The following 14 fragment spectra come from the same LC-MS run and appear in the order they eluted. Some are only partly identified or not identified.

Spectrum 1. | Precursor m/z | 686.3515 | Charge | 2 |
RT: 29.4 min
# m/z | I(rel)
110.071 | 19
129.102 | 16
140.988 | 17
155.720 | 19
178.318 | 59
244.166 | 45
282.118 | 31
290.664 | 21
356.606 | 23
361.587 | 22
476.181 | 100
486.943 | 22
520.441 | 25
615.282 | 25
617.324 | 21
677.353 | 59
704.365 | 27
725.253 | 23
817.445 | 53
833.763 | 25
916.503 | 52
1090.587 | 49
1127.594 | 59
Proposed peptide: SGHSSVLSGGSGALR 0.90
Intensity explained: 39% | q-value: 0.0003
What each peak is:
617.324,y7+
704.365,y8+
817.445,y9+
916.503,y10+
1090.587,y12+
282.118,b3+
677.353,precursor-H2O++
110.071,immonium H

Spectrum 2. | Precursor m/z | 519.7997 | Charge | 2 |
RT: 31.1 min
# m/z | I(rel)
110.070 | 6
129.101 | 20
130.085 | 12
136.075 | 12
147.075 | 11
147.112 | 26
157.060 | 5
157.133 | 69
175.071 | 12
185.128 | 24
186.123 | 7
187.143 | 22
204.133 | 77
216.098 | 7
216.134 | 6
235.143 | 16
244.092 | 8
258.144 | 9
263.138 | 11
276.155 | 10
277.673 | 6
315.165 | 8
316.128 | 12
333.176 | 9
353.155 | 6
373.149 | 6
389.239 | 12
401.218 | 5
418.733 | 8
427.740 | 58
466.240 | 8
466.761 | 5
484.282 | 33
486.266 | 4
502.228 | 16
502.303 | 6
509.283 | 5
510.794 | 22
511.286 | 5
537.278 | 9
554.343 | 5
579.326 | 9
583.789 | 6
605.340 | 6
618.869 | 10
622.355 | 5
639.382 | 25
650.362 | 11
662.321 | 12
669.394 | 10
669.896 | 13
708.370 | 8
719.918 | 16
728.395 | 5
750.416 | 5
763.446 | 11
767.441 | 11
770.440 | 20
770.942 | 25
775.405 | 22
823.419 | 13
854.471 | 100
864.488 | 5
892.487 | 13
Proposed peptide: ALSQHILEK 0.99
Intensity explained: 55% | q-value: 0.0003
What each peak is:
147.112,y1+
276.155,y2+
389.239,y3+
639.382,y5+
767.441,y6+
854.471,y7+
427.740,y7++
484.282,y8++
185.128,b2+
537.278,b5+
650.362,b6+
763.446,b7+
892.487,b8+
129.101,y1-H2O+
130.085,y1-NH3+
258.144,y2-H2O+
622.355,y5-NH3+
750.416,y6-NH3+
418.733,y7-H2O++
157.133,a2+
509.283,a5+
864.488,a8+
510.794,precursor-H2O++
511.286,precursor-NH3++
216.098,internal-SQ
353.155,internal-SQH
466.240,internal-LSQH
110.070,immonium H

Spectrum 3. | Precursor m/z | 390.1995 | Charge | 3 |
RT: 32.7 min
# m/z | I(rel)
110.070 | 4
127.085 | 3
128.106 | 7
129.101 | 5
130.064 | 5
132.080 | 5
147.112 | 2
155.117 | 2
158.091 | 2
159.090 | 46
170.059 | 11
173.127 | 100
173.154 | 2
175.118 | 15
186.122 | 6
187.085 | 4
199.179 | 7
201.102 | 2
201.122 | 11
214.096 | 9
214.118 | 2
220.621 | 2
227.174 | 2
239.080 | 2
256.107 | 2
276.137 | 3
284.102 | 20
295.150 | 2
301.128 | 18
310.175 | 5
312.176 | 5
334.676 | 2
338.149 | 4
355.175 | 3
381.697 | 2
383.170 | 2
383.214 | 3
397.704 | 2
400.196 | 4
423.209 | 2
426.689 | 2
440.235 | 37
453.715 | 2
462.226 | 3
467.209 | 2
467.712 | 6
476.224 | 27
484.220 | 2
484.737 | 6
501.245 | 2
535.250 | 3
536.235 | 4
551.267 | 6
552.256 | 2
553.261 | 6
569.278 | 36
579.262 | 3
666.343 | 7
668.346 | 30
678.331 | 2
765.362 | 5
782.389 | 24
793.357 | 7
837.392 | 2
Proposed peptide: TVWNVEGAHR 0.99
Intensity explained: 72% | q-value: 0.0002
What each peak is:
175.118,y1+
312.176,y2+
383.214,y3+
440.235,y4+
220.621,y4++
569.278,y5+
668.346,y6+
334.676,y6++
782.389,y7+
484.737,y8++
201.122,b2+
501.245,b4+
158.091,y1-NH3+
295.150,y2-NH3+
423.209,y4-NH3+
551.267,y5-H2O+
552.256,y5-NH3+
276.137,y5-H2O++
765.362,y7-NH3+
476.224,y8-NH3++
484.220,b4-NH3+
173.127,a2+
186.122,internal-NV-CO
214.118,internal-NV
301.128,internal-WN
400.196,internal-VWN
110.070,immonium H
159.090,immonium W

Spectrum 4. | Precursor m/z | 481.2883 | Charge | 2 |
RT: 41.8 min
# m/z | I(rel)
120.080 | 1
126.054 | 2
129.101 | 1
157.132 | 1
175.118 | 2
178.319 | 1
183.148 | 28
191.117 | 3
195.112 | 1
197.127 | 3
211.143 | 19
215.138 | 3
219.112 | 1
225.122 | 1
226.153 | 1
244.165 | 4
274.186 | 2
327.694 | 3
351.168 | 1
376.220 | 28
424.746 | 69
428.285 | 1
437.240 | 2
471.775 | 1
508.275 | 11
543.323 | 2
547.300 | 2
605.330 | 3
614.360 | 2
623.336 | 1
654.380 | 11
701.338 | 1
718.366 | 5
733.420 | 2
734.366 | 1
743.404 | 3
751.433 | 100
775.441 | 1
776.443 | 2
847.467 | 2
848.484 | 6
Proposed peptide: LPPPELAPK 0.99
Intensity explained: 86% | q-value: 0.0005
What each peak is:
244.165,y2+
428.285,y4+
654.380,y6+
327.694,y6++
751.433,y7+
376.220,y7++
848.484,y8+
424.746,y8++
211.143,b2+
129.101,y1-H2O+
226.153,y2-H2O+
733.420,y7-H2O+
183.148,a2+
195.112,internal-PP
437.240,internal-PPEL
508.275,internal-PPELA
605.330,internal-PPPELA

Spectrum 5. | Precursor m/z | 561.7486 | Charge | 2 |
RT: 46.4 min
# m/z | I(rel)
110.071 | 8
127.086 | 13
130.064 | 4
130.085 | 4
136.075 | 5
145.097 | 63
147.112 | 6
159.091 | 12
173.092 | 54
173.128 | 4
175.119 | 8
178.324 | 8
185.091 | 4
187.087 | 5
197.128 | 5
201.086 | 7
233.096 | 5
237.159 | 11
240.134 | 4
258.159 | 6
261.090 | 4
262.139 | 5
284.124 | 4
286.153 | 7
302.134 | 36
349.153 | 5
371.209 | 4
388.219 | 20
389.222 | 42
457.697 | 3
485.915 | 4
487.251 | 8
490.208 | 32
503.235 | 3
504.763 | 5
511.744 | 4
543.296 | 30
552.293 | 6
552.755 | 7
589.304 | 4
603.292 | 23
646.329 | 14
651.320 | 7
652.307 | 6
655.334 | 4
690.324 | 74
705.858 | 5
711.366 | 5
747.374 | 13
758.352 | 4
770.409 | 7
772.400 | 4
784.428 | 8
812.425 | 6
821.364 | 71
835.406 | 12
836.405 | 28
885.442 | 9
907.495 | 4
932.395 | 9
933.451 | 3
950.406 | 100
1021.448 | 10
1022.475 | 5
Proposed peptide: TAEMSLSC[Nethylmaleimide]R 0.99
Intensity explained: 56% | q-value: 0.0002
What each peak is:
175.119,y1+
490.208,y3+
603.292,y4+
690.324,y5+
821.364,y6+
950.406,y7+
1021.448,y8+
173.092,b2+
302.134,b3+
932.395,y7-H2O+
284.124,b3-H2O+
145.097,a2+
201.086,internal-AE
233.096,internal-EM-CO
261.090,internal-EM

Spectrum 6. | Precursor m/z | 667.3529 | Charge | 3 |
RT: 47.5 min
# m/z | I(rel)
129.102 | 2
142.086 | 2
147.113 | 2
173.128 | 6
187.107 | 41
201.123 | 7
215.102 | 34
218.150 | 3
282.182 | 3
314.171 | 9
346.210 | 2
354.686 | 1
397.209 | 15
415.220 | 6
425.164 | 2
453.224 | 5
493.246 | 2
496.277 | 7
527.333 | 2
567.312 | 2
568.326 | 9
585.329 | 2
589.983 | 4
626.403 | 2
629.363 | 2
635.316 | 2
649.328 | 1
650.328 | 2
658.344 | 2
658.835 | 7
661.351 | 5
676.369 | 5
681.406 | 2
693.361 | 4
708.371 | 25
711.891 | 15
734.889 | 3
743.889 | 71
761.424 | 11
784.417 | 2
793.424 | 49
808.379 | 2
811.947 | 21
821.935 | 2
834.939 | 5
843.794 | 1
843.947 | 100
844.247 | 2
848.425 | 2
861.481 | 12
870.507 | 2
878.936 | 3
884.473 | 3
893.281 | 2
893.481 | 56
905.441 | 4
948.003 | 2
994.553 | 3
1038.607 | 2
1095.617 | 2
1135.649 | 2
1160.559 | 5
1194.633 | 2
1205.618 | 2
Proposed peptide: DVVTVAVRPGTPDTVM[Oxidation]QAK 0.99
Intensity explained: 89% | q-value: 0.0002
What each peak is:
147.113,y1+
218.150,y2+
346.210,y3+
493.246,y4+
693.361,y6+
905.441,y8+
453.224,y8++
1160.559,y11+
658.835,y12++
708.371,y13++
743.889,y14++
793.424,y15++
843.947,y16++
893.481,y17++
215.102,b2+
314.171,b3+
415.220,b4+
585.329,b6+
1095.617,b11+
129.102,y1-H2O+
201.123,y2-NH3+
629.363,y6-CH4SO+
650.328,y12-NH3++
676.369,y13-CH4SO++
711.891,y14-CH4SO++
734.889,y14-H2O++
761.424,y15-CH4SO++
784.417,y15-H2O++
811.947,y16-CH4SO++
834.939,y16-H2O++
861.481,y17-CH4SO++
884.473,y17-H2O++
397.209,b4-H2O+
496.277,b5-H2O+
567.312,b6-H2O+
187.107,a2+
661.351,precursor-H2O+++

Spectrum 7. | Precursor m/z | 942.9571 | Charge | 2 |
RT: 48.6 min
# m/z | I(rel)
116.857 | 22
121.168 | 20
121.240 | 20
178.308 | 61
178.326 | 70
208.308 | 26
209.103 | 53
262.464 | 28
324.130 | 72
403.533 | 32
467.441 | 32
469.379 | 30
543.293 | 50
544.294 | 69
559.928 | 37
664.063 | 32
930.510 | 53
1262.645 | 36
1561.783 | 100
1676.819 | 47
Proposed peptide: AHDPTTSSASPVMLSVER 0.60; none of these 0.40
What each peak is:
930.510,y8+
1262.645,y12+
1561.783,y15+
1676.819,y16+
209.103,b2+
324.130,b3+

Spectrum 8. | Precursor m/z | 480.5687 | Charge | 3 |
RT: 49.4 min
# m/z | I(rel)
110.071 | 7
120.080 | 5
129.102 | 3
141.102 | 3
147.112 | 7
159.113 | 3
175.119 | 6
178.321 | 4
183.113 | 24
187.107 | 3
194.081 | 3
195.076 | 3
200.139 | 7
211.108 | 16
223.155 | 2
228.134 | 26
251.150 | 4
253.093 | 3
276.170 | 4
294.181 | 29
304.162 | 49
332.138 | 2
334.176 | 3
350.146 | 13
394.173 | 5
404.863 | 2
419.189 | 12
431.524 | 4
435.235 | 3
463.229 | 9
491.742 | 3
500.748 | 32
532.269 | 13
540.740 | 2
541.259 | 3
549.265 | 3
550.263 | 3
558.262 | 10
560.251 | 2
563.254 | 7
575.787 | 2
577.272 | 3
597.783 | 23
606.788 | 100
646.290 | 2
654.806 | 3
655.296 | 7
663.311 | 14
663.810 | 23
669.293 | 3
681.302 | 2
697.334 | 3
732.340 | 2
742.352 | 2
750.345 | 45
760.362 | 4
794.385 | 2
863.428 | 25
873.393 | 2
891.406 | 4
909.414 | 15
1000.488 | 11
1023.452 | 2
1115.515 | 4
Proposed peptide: LNPDHLSMLDER 0.99
Intensity explained: 76% | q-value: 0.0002
What each peak is:
175.119,y1+
304.162,y2+
419.189,y3+
532.269,y4+
663.311,y5+
750.345,y6+
863.428,y7+
1000.488,y8+
500.748,y8++
1115.515,y9+
558.262,y9++
606.788,y10++
404.863,y10+++
663.810,y11++
228.134,b2+
577.272,b5+
646.290,y5-NH3+
732.340,y6-H2O+
491.742,y8-H2O++
597.783,y10-H2O++
654.806,y11-H2O++
655.296,y11-NH3++
211.108,b2-NH3+
560.251,b5-NH3+
760.362,b7-NH3+
891.406,b8-NH3+
200.139,a2+
223.155,internal-HL-CO
251.150,internal-HL
253.093,internal-DH
350.146,internal-PDH
463.229,internal-PDHL
550.263,internal-PDHLS
681.302,internal-PDHLSM
110.071,immonium H

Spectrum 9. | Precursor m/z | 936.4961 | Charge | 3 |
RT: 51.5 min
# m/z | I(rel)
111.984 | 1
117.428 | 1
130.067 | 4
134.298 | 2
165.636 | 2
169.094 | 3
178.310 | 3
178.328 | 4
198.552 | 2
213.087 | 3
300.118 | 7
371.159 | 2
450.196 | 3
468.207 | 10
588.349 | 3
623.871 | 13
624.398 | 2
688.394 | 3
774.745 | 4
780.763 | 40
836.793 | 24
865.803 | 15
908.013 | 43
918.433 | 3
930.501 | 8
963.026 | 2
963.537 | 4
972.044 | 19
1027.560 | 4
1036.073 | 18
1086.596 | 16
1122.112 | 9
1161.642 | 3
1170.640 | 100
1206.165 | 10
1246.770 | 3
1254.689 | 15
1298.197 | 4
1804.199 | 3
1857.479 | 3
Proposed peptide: PDSPAPATQQPTQLEAPVRPAPAAVAAR 0.90
Intensity explained: 80% | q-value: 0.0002
What each peak is:
588.349,y12++
623.871,y13++
688.394,y14++
908.013,y18++
972.044,y19++
1036.073,y20++
1086.596,y21++
1122.112,y22++
1170.640,y23++
1206.165,y24++
1254.689,y25++
836.793,y25+++
1298.197,y26++
865.803,y26+++
213.087,b2+
300.118,b3+
468.207,b5+
963.537,y19-NH3++
1027.560,y20-NH3++
1161.642,y23-H2O++
450.196,b5-H2O+
930.501,precursor-H2O+++

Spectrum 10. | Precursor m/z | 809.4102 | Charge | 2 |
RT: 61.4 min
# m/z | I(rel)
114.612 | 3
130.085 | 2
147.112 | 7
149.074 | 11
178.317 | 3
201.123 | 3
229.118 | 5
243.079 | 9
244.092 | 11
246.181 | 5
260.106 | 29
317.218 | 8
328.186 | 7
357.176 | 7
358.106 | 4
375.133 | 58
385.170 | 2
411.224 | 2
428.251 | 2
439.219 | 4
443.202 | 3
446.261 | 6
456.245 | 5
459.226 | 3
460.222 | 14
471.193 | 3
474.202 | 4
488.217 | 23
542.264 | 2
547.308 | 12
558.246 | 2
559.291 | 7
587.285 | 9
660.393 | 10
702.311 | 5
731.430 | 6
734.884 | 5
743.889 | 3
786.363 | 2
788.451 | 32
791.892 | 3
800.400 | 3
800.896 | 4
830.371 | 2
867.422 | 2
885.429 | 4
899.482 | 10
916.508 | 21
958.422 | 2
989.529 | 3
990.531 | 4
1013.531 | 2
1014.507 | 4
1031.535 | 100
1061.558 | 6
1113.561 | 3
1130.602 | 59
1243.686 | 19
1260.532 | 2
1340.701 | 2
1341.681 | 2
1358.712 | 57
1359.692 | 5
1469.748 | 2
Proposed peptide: MQDLVDQGALTEAVK 0.99
Intensity explained: 89% | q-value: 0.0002
What each peak is:
147.112,y1+
246.181,y2+
317.218,y3+
446.261,y4+
547.308,y5+
660.393,y6+
731.430,y7+
788.451,y8+
916.508,y9+
1031.535,y10+
1130.602,y11+
1243.686,y12+
1358.712,y13+
743.889,y14++
260.106,b2+
375.133,b3+
488.217,b4+
587.285,b5+
702.311,b6+
830.371,b7+
958.422,b9+
130.085,y1-NH3+
428.251,y4-H2O+
899.482,y9-NH3+
1013.531,y10-H2O+
1014.507,y10-NH3+
1340.701,y13-H2O+
1341.681,y13-NH3+
1469.748,y14-NH3+
734.884,y14-H2O++
243.079,b2-NH3+
358.106,b3-NH3+
471.193,b4-NH3+
460.222,a4+
559.291,a5+
800.400,precursor-H2O++
800.896,precursor-NH3++
201.123,internal-DL-CO
229.118,internal-DL
244.092,internal-QD
328.186,internal-DLV
357.176,internal-QDL
456.245,internal-QDLV

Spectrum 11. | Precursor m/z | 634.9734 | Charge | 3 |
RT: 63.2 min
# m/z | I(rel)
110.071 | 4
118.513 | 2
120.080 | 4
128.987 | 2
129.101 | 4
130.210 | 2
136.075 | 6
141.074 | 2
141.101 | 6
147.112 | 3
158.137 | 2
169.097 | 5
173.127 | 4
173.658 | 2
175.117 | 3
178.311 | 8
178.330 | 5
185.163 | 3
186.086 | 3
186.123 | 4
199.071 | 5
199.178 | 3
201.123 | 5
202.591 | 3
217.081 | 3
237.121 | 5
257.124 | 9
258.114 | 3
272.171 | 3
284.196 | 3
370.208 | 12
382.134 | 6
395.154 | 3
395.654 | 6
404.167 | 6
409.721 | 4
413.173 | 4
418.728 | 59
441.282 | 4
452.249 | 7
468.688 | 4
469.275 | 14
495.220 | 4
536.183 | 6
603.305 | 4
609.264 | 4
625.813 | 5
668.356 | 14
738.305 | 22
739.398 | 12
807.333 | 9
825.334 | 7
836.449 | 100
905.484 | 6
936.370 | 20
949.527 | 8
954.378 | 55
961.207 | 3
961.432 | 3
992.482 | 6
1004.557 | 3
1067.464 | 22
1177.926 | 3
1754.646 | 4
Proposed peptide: DHELNESELPASSFLSK 0.99
Intensity explained: 73% | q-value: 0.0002
What each peak is:
147.112,y1+
668.356,y6+
739.398,y7+
370.208,y7++
836.449,y8+
418.728,y8++
949.527,y9+
382.134,b3+
495.220,b4+
609.264,b5+
738.305,b6+
825.334,b7+
413.173,b7++
954.378,b8+
1067.464,b9+
129.101,y1-H2O+
409.721,y8-H2O++
807.333,b7-H2O+
404.167,b7-H2O++
936.370,b8-H2O+
468.688,b8-H2O++
141.101,internal-PA-CO
169.097,internal-PA
173.127,internal-LS-CO
199.071,internal-ES-H2O
201.123,internal-LS
217.081,internal-ES
110.071,immonium H
120.080,immonium F

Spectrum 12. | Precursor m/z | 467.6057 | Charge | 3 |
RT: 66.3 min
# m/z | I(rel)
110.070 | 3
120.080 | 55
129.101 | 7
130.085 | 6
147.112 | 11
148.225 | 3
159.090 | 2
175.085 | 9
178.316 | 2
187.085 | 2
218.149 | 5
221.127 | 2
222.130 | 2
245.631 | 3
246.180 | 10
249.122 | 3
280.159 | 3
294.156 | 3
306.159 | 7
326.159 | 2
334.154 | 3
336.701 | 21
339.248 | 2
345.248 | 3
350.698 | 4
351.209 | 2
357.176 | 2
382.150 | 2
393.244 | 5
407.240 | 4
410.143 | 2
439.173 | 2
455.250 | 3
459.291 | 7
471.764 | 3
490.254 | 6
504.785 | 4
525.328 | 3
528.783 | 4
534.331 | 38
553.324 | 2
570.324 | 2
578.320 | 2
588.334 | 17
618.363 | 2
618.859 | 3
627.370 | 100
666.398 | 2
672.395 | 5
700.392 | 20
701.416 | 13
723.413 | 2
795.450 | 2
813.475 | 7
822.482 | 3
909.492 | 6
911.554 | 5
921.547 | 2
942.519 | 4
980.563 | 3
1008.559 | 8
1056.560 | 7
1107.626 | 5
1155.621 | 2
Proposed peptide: FWRPILENVVK 0.99
Intensity explained: 78% | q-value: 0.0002
What each peak is:
147.112,y1+
246.180,y2+
345.248,y3+
459.291,y4+
588.334,y5+
701.416,y6+
351.209,y6++
911.554,y8+
534.331,y9++
627.370,y10++
334.154,b2+
490.254,b3+
245.631,b3++
294.156,b4++
700.392,b5+
350.698,b5++
813.475,b6+
407.240,b6++
942.519,b7+
471.764,b7++
1056.560,b8+
528.783,b8++
1155.621,b9+
578.320,b9++
129.101,y1-H2O+
130.085,y1-NH3+
570.324,y5-H2O+
525.328,y9-H2O++
618.363,y10-H2O++
306.159,a2+
672.395,a5+
357.176,internal-LEN
553.324,internal-WRPI
120.080,immonium F
159.090,immonium W
618.859,y10-H2O++ iso1

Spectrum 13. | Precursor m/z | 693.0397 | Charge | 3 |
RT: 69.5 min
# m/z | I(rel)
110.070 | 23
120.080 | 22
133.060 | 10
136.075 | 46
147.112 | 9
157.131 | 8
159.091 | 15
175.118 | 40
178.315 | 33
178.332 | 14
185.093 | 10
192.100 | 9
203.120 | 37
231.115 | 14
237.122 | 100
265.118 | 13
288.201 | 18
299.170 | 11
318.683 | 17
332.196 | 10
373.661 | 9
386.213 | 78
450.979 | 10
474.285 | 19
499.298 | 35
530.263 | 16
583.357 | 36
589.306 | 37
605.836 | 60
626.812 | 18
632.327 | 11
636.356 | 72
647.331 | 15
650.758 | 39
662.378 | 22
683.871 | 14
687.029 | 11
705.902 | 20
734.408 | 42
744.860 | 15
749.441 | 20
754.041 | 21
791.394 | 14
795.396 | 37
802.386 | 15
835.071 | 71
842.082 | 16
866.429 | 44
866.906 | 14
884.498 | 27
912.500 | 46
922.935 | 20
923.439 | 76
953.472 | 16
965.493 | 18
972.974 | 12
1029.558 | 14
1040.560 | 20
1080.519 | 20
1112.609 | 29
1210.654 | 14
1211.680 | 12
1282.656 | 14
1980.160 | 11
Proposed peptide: VRDLVPFGIDVAYEAERK 0.90
Intensity explained: 23% | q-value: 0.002
What each peak is:
147.112,y1+
632.327,y5+
795.396,y6+
866.429,y7+
965.493,y8+
1080.519,y9+
583.357,b5+
884.498,b8+
499.298,b9++
1112.609,b10+
1211.680,b11+
120.080,b2-NH3++
332.196,b6-NH3++
687.029,precursor-H2O+++
530.263,internal-PFGID
136.075,immonium Y

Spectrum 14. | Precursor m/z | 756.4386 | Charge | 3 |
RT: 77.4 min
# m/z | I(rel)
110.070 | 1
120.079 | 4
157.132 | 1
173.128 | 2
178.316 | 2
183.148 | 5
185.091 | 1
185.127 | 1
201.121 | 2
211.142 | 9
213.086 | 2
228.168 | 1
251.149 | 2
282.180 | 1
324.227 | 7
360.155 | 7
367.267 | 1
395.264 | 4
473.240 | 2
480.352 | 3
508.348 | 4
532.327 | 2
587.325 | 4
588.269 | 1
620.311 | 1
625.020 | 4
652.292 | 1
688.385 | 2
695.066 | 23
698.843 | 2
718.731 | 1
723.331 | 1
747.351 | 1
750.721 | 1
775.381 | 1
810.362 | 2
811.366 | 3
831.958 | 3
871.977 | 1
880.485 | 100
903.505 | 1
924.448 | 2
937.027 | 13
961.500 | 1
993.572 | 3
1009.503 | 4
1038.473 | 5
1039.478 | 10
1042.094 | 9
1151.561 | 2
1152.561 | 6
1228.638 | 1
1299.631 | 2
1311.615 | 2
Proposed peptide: LAPLLPSSLPHRPQIDMLIR 0.90
Intensity explained: 72% | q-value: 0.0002
What each peak is:
532.327,y4+
688.385,y11++
831.958,y14++
880.485,y15++
937.027,y16++
993.572,y17++
1042.094,y18++
695.066,y18+++
185.127,b2+
282.180,b3+
395.264,b4+
508.348,b5+
871.977,y15-NH3++
157.132,a2+
367.267,a4+
480.352,a5+
173.128,internal-SL-CO
183.148,internal-PL-CO
185.091,internal-PS
201.121,internal-SL
211.142,internal-PL
324.227,internal-PLL
473.240,internal-IDML
110.070,immonium H

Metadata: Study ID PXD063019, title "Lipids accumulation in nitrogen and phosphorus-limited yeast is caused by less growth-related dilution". Organisms in this study: Yarrowia lipolytica and Rhodotorula toruloides. Experimental condition: strain: IFO0880; material: cells; method: label-free data-dependent acquisition, Orbitrap Fusion Lumos. The digest was prepared with trypsin. Fragmented by HCD.